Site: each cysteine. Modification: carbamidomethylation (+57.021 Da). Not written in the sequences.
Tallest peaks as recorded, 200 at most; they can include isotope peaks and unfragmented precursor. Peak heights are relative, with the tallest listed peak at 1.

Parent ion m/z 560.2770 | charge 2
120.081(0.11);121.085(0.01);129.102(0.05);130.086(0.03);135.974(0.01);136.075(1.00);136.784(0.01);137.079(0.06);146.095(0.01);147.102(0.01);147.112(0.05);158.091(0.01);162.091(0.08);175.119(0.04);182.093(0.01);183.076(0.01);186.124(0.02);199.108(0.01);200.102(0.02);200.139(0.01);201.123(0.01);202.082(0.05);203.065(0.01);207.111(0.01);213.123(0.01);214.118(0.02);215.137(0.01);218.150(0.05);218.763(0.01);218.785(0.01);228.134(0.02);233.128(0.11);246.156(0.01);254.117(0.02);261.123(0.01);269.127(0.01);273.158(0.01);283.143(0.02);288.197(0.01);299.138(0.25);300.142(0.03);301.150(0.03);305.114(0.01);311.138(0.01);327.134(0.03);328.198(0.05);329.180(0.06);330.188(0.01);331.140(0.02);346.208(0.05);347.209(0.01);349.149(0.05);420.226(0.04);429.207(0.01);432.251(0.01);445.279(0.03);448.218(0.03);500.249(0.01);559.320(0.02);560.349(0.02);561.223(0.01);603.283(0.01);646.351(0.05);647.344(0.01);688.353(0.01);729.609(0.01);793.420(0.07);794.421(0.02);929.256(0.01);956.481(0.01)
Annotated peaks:
F immonium 120.081
F immonium isotope 121.085
y1-H2O 129.102
y1-NH3 130.086
Y immonium 136.075
Y immonium isotope 137.079
y1 147.112
int(NV-CO) 186.124
int(QA) 200.102
y2-H2O 200.139
y2-NH3 201.123
int(SN) 202.082
int(NV) 214.118
y2 218.150
int(VQ) 228.134
int(YF-CO) 283.143
a2 299.138
a2 isotope 300.142
int(SNV) 301.150
int(YF) 311.138
b2 327.134
y3-H2O 328.198
y3-NH3 329.180
int(FSN-H2O) 331.140
y3 346.208
y3 isotope 347.209
int(FSN) 349.149
int(SNVQ) 429.207
y4 445.279
int(FSNV) 448.218
y6 646.351
y7 793.420
y7 isotope 794.421
y8 956.481
Suggested sequence: YYFSNVQAK [99%]
Chemical formula: C53H74N12O15; Monoisotopic mass: 1118.5397 Da; Bond coverage: 7 of 8; Species: Proteus mirabilis; Measured neutral mass: 1118.539 Da; Stretches of unproven order: S4-N5

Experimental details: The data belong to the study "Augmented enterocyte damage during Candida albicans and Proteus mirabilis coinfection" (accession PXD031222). Species listed for the study: Candida albicans and Proteus mirabilis HI4320. Experimental condition: strain: HI4320; medium: KBM cell culture medium; treatment: none (unconditioned medium); time: 5 h. Digested with trypsin. Instrument = Q Exactive HF.